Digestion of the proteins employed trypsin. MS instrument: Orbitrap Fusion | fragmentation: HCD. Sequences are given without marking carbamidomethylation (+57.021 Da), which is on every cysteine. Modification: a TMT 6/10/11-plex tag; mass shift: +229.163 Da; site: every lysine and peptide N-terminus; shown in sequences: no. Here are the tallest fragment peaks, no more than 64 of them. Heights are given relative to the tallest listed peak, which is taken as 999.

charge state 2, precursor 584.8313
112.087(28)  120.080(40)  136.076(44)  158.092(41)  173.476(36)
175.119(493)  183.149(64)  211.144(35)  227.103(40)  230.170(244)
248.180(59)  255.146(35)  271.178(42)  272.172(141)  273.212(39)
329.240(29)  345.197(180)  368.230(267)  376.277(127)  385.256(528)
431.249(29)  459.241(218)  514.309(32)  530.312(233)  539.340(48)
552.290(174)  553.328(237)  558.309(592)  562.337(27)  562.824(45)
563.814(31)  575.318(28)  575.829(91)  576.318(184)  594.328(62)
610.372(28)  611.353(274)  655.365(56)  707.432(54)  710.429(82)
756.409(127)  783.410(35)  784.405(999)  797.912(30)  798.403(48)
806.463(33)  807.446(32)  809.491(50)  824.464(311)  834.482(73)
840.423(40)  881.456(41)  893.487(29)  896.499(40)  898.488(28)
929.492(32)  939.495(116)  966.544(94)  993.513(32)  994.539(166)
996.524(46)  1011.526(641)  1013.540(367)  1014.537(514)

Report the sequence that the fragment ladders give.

The neutral mass is 1167.648 Da for the 2+ precursor at m/z 584.8313.

For the y series, read from the C-terminus and start from water plus a proton (19.018):
y1 175.119: +156.101 = R
y3 385.256: +210.137 = maybe L/I + P; order not shown
y5 611.353: +226.097 = maybe E + P; order not shown
y7 824.464: +213.111 = maybe G + R, or N + V; order not shown
From the final y ion to the whole peptide (MH+): 344.19 = D with the terminal +229.16

Beginning at a proton (1.007), read the b ions from the N-terminus:
b1 345.197: +344.190 = D with the terminal +229.16
b2 459.241: +114.044 = N
b3 558.309: +99.068 = V
b4 655.365: +97.056 = P
b5 784.405: +129.040 = E
b6 881.456: +97.051 = P
b7 994.539: +113.083 = L/I
How far from the last b ion to MH+ minus water? 156.11 = R

Peptide: DNVPEPIR | calculated mass: 1167.645 Da. Note that the steps do not separate L from I.

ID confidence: 0.99
Labelled peaks: y1 at 175.119, y3 at 385.256, y5 at 611.353, y7 at 824.464, b1 at 345.197, b2 at 459.241, b3 at 558.309, b4 at 655.365, b5 at 784.405, b6 at 881.456, b7 at 994.539, y1-NH3 at 158.092, y2-NH3 at 271.178, y3-NH3 at 368.230, y5-NH3 at 594.328, a2 at 431.249, a3 at 530.312, a5 at 756.409, a7 at 966.544, p-H2O 2+ at 575.829, p-NH3 2+ at 576.318, int PI-CO at 183.149, int PI at 211.144, int PE at 227.103, imm. R-NH3 at 112.087, whole tag at 230.170